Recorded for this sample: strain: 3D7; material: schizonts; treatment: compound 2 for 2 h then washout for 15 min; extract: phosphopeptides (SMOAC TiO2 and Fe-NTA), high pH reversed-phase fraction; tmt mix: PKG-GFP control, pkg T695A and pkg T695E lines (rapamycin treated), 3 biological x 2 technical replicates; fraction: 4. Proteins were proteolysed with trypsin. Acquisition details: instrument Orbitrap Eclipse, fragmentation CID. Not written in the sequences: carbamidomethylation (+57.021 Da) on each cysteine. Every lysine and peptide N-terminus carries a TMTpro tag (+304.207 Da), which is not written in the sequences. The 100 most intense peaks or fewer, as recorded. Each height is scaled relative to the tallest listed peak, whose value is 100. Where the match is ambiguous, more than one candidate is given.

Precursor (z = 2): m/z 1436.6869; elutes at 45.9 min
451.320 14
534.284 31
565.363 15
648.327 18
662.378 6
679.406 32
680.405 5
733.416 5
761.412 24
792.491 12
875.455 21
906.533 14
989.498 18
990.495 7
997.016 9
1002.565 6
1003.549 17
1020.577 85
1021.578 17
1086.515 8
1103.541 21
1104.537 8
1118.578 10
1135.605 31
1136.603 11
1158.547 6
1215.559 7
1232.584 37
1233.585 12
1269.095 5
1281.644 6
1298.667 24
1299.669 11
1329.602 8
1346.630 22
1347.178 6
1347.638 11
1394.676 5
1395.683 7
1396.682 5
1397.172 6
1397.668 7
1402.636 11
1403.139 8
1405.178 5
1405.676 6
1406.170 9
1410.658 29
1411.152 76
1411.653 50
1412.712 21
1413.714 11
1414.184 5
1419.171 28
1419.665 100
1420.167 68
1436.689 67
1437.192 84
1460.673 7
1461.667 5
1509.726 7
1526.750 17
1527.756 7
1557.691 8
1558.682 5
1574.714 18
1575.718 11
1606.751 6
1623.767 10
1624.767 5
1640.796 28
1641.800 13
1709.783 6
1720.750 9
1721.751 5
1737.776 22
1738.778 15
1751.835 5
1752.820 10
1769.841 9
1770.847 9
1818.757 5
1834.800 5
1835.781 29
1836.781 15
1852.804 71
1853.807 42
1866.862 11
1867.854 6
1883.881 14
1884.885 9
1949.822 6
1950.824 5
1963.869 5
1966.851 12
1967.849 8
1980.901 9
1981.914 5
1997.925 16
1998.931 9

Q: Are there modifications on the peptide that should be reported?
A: None.

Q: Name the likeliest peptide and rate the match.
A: NDNINNNENNNYDNNINNK (very strong, 99%)

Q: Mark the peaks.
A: {"1020.577": "y6+", "1437.192": "parent++ iso1", "1852.804": "b13+", "1436.689": "parent++", "1853.807": "b13+ iso1", "1232.584": "b8+", "679.406": "y3+", "534.284": "b2+", "1135.605": "y7+", "1835.781": "b13-NH3+", "1640.796": "y11+", "761.412": "b4+", "1298.667": "y8+", "1737.776": "b12+", "1346.630": "b9+", "875.455": "b5+", "1103.541": "b7+", "1412.712": "y9+", "989.498": "b6+", "648.327": "b3+", "1574.714": "b11+", "1003.549": "y6-NH3+", "1021.578": "y6+ iso1", "1526.750": "y10+", "1997.925": "y14+", "1738.778": "b12+ iso1", "1836.781": "b13-NH3+ iso1", "565.363": "y2+", "906.533": "y5+", "451.320": "y1+", "1883.881": "y13+", "1641.800": "y11+ iso1", "792.491": "y4+", "1966.851": "b14+", "1233.585": "b8+ iso1", "1299.669": "y8+ iso1", "1575.718": "b11+ iso1", "1413.714": "y9+ iso1", "1347.638": "b9+ iso1", "1866.862": "y13-NH3+", "1136.603": "y7+ iso1", "1118.578": "y7-NH3+", "1752.820": "y12-NH3+", "1623.767": "y11-NH3+", "1720.750": "b12-NH3+", "1884.885": "y13+ iso1", "1770.847": "y12+ iso1", "1980.901": "y14-NH3+", "1769.841": "y12+", "1998.931": "y14+ iso1", "1104.537": "b7+ iso1", "1086.515": "b7-NH3+", "1967.849": "b14+ iso1", "1329.602": "b9-NH3+", "1557.691": "b11-NH3+", "1395.683": "y9-NH3+", "1215.559": "b8-NH3+", "1460.673": "b10+", "1527.756": "y10+ iso1", "990.495": "b6+ iso1", "1509.726": "y10-NH3+", "1281.644": "y8-NH3+", "1949.822": "b14-NH3+", "662.378": "y3-NH3+", "1709.783": "a12+", "1867.854": "y13-NH3+ iso1", "1396.682": "y9-NH3+ iso1", "733.416": "a4+", "1624.767": "y11-NH3+ iso1", "1950.824": "b14-NH3+ iso1", "1461.667": "b10+ iso1", "1981.914": "y14-NH3+ iso1", "1751.835": "y12-H2O+", "1558.682": "b11-NH3+ iso1", "1834.800": "b13-H2O+", "1721.751": "b12-NH3+ iso1", "680.405": "y3+ iso1"}

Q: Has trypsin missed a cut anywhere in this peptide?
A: No site was missed.